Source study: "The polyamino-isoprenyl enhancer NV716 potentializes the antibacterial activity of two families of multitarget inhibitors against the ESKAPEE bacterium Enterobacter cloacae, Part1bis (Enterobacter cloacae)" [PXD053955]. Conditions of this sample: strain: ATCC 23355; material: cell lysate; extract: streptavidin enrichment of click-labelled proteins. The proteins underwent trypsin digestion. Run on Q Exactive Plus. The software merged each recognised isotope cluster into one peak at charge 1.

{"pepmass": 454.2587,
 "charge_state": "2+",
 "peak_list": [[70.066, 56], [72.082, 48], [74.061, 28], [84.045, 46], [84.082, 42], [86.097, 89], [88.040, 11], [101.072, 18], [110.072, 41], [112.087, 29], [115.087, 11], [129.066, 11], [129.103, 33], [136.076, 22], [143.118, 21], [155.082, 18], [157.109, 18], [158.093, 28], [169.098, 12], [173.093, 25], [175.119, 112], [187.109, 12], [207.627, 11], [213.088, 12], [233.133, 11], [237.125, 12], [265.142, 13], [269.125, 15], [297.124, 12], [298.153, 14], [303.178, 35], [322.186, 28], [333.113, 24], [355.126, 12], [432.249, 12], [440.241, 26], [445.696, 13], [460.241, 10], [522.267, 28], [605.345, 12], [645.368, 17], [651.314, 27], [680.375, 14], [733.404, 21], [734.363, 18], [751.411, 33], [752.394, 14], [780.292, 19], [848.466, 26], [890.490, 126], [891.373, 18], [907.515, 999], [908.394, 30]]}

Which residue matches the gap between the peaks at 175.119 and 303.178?
The gap is 128.059, which matches glutamine (Q), residue mass 128.059.

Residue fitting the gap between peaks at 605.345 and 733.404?
The residue mass of glutamine (Q) is 128.059, which matches the gap of 128.059.

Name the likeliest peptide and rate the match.
1. RAIYTQR, 95%

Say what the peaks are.
y1 175.119 | y2 303.178 | y5 680.375 | y6 751.411 | b5 605.345 | b6 733.404 | y1-H2O 157.109 | y1-NH3 158.093 | precursor 907.515 | imm. T 74.061 | imm. Q-NH3 84.045 | imm. L/I 86.097 | imm. Q 101.072 | imm. R-NH3 112.087 | imm. Y 136.076

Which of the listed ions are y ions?
y1, y2, y5 and y6.

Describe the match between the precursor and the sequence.
The m/z calculates to 454.2591, so the error is -0.8 ppm.

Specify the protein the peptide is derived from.
Protein translocase subunit SecA (secA, A0A6S5JML9), residues 657 to 663.